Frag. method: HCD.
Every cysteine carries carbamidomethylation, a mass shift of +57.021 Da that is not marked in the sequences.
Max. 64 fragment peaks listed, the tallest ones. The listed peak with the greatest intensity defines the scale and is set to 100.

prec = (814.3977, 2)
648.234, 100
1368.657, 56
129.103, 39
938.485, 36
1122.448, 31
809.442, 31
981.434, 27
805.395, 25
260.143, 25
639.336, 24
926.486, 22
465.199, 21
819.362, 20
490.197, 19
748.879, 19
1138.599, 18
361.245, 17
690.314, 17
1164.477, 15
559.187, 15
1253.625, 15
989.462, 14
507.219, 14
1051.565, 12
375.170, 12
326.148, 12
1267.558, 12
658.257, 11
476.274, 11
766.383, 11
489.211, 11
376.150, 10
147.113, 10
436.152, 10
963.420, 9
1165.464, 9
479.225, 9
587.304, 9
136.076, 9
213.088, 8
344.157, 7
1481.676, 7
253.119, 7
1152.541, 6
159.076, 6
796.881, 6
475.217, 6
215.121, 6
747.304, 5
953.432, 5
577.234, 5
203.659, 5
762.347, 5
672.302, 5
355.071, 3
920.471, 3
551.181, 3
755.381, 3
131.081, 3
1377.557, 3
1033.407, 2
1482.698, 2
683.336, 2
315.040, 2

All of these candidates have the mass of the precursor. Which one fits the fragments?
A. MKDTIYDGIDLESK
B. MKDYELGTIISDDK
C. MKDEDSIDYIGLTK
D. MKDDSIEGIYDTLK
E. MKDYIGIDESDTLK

MKDDSIEGIYDTLK, listed as D. Ion matches (b and y): 9 for A, 7 for B, 11 for C, 20 for D and 12 for E.

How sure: confident, 99%
Peak annotations:
ion	m/z
y1	147.113
y3	361.245
y4	476.274
y5	639.336
y7	809.442
y8	938.485
y9	1051.565
y10	1138.599
y11	1253.625
y12	1368.657
y13²⁺	748.879
b2	260.143
b3	375.170
b4	490.197
b5	577.234
b6	690.314
b7	819.362
b9	989.462
b11	1267.558
b13	1481.676
y1-H2O	129.103
y8-H2O	920.471
b6-H2O	672.302
p-H2O²⁺	805.395
imm(Y)	136.076